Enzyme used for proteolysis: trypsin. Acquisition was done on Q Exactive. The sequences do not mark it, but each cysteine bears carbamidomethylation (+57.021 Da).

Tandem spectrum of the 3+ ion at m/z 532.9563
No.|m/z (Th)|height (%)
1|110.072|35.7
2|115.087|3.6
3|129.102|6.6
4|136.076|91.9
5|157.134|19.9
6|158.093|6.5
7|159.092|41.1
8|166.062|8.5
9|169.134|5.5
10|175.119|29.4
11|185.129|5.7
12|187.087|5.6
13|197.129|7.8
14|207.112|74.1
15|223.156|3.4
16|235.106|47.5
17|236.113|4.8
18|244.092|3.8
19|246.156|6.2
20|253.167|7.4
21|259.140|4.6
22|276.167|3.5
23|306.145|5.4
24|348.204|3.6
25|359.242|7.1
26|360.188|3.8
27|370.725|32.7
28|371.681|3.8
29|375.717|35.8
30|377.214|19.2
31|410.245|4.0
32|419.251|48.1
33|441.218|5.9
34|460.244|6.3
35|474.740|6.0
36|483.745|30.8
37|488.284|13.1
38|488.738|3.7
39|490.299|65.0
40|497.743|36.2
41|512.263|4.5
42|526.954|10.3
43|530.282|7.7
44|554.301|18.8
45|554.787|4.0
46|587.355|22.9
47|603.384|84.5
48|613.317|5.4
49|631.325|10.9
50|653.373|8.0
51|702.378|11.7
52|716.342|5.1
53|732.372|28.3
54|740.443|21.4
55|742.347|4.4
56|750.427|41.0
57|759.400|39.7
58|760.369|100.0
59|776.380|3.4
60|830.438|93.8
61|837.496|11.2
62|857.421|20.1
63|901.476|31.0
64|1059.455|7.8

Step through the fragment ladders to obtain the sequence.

The precursor at m/z 532.9563, charge 3+, has a neutral mass of 1595.847 Da.

y ladder (C-terminus first), start = water + proton (19.018):
y1 175.119: +156.101 = R
y2 276.167: +101.048 = T
y3 377.214: +101.047 = T
y4 490.299: +113.085 = L/I
y5 603.384: +113.085 = L/I
y6 740.443: +137.059 = H
y7 837.496: +97.053 = P
Step from the last y ion to MH+: 759.36 = a gap (residues unknown)

b series, read from the N-terminus, beginning at a proton (1.007):
b ion 631.325: +630.318 = a gap (residues unknown)
b ion 760.369: +129.044 = E
b ion 857.421: +97.052 = P

From these steps alone: [630.318]EPHLLTTR. I and L are not distinguished.

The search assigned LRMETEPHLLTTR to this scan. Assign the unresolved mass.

630.318 = LRMET (calculated 630.316)
Peptide mass: 1595.845 Da (calculated).

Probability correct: 0.99
Annotation: {"110.072": "immonium H", "158.093": "y1-NH3", "175.119": "y1", "253.167": "b2-NH3", "259.140": "y2-NH3", "276.167": "y2", "348.204": "int PHL", "360.188": "y3-NH3", "370.725": "y6(2+)", "371.681": "b6-H2O(2+)", "377.214": "y3", "410.245": "y7-H2O(2+)", "419.251": "y7(2+)", "488.738": "b8-H2O(2+)", "490.299": "y4", "497.743": "b8(2+)", "512.263": "b4-H2O", "526.954": "p-H2O(3+)", "603.384": "y5", "613.317": "b5-H2O", "631.325": "b5", "732.372": "a6", "740.443": "y6", "760.369": "b6", "837.496": "y7", "857.421": "b7"}